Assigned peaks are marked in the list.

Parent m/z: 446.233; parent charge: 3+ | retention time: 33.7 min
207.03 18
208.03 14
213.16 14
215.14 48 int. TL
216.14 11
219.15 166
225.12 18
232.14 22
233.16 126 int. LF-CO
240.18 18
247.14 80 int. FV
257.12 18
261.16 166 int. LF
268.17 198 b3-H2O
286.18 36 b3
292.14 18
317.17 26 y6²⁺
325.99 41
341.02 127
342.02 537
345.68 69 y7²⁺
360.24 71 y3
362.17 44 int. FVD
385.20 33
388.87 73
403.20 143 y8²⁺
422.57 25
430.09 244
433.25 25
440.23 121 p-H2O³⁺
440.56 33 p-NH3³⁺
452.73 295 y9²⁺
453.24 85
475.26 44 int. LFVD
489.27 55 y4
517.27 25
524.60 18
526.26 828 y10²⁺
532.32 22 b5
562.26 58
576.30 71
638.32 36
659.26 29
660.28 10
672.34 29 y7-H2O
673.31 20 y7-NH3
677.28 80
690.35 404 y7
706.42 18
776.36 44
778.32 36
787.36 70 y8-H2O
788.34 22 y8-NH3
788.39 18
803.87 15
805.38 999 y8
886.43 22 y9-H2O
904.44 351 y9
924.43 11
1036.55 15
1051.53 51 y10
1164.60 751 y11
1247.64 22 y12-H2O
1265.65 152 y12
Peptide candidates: {"ATLFVDGGSEGRK": 0.99}
PTMs: none
Formula: C57H93N17O20
Calculated monoisotopic mass: 1335.6783 Da
Cleavages seen: 9 of 12
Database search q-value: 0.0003
Precursor neutral mass: 1335.677 Da

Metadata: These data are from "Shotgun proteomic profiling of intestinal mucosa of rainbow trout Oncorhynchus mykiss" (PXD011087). The biological material was derived from Oncorhynchus mykiss. Experimental condition: material: posterior intestinal mucosa; treatment: Yersinia ruckeri biotype 2 (A7959-11) bath exposure; time: 3 days post exposure; extract: FASP tryptic digest. The proteins had been digested by trypsin. Instrument: TripleTOF 5600.